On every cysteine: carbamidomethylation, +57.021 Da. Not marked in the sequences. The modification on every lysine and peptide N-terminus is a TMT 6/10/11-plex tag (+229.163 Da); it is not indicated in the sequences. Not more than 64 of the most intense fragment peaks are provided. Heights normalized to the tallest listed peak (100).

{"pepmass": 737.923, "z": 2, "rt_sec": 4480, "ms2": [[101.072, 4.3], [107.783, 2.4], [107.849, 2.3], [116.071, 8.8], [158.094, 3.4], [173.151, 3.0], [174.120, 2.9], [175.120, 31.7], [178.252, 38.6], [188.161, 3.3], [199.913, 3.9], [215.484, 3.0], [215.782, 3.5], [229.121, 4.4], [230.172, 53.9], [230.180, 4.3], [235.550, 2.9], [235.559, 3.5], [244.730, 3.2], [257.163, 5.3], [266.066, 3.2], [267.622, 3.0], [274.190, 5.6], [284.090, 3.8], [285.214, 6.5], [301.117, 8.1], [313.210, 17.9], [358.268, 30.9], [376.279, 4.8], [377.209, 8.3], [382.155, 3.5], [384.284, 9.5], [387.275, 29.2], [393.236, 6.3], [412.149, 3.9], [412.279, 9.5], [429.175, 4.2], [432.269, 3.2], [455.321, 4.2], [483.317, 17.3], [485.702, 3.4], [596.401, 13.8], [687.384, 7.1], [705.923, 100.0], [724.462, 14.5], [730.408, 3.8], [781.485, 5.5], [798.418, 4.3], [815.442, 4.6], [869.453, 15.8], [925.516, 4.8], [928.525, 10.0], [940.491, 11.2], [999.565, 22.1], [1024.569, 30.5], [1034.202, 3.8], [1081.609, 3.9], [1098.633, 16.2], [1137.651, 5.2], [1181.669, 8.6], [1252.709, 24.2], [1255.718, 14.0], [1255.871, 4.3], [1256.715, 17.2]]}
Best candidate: M(+15.99)VALQGQDIVR 99%
Modifications: oxidation on M1; Formula: C60[13C]4H112N17[15N]O19S; Monoisotopic mass: 1473.8176 Da; Intensity explained: 58%; Bonds covered: 8 of 10; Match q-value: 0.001; Protein's organism: Desulfitobacterium hafniense; Neutral mass: 1473.831 Da; Specificity: one end was not made by the enzyme
Explained peaks: 705.923 [prec-CH4SO(2+)]; 230.172 [cleaved tag]; 175.120 [y1]; 1024.569 [b8-CH4SO]; 387.275 [y3]; 999.565 [y9]; 483.317 [b3-CH4SO]; 1098.633 [y10]; 724.462 [b5-CH4SO]; 596.401 [b4-CH4SO]; 928.525 [y8]; 412.279 [b2-CH4SO]; 377.209 [b1]; 301.117 [internal-GQD]; 687.384 [y6]; 274.190 [y2]; 781.485 [b6-CH4SO]; 257.163 [y2-NH3]; 1137.651 [b9-CH4SO]; 815.442 [y7]; 101.072 [Imm-Q]; 798.418 [y7-NH3]; 429.175 [internal-QGQD]; 1081.609 [y10-NH3]; 158.094 [y1-NH3]

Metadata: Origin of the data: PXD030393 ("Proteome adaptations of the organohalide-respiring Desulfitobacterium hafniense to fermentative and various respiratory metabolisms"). Sample species: Desulfitobacterium hafniense DCB-2. Recorded for this sample: strain: DCB-2; material: cells; extract: OFF-Gel peptide fraction; fraction: 06. Proteolysis was carried out with trypsin. The measurements used Orbitrap Fusion Lumos as the mass spectrometer and HCD for fragmentation.